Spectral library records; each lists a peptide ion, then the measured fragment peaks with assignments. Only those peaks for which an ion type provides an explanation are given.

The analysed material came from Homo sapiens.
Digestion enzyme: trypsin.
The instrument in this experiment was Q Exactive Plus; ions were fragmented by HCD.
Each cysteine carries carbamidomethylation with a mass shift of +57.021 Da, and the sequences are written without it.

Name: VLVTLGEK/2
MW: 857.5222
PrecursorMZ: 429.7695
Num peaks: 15
129.102 43 y1-H2O
130.086 17 y1-NH3
147.113 26 y1
185.165 100 a2
213.160 42 b2
258.146 12 y2-H2O
276.156 8 y2
300.154 9 internal LGE
333.177 52 y3
401.204 7 internal TLGE
446.261 31 y4
547.309 51 y5
628.367 8 y6-H2O
646.377 86 y6
759.464 31 y7
Confidence: 0.99